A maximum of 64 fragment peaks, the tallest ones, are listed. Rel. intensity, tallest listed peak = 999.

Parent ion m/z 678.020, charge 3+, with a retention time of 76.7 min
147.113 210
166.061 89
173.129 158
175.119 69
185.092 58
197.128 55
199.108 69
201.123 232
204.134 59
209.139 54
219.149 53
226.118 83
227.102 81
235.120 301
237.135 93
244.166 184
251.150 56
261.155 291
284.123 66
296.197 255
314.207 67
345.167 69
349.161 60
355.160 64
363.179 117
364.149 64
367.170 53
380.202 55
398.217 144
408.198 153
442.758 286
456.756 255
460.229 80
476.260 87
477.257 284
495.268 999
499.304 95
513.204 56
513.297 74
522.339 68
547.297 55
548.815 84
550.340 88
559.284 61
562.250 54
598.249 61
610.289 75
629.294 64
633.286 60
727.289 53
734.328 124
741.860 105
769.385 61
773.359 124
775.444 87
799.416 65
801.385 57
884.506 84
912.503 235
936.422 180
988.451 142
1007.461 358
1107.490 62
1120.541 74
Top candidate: LSLVHPQHIAYYDPHGGK (99%)
Molecular formula: C94H138N26O25; Calculated mass: 2031.0326 Da; Matched intensity: 67%; Backbone bonds with an ion: 14 of 17; From protein: Glutamine synthetase (gln-3, Q9U307); Position in protein: 282-299; Measured neutral mass: 2031.038 Da; Order taken from the database: L1-S2, V4-H5, P6-Q7
Fragment matches:
  147.11 y1
  173.13 a2
  201.12 b2
  204.13 y2
  209.14 internal VH-CO
  226.12 internal PQ
  235.12 internal HP
  237.14 internal VH
  251.15 internal HI
  261.16 y3
  296.20 b3-H2O
  314.21 b3
  349.16 internal PHGG
  363.18 internal HPQ
  380.20 y4-H2O
  398.22 y4
  456.76 b8²⁺
  476.26 internal PQHI
  495.27 y5
  513.30 b9²⁺
  522.34 a5
  547.30 internal PQHIA
  548.82 b10²⁺
  550.34 b5
  610.29 y6
  741.86 y13²⁺
  769.39 b13²⁺
  773.36 y7
  775.44 b7
  801.39 y14-H2O²⁺
  884.51 a8
  912.50 b8
  936.42 y8
  1007.46 y9
  1120.54 y10

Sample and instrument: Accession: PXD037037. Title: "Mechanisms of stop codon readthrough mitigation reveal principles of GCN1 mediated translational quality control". Organisms in this study: Caenorhabditis elegans and Homo sapiens. Digest: trypsin. Setup: Q Exactive HF, HCD.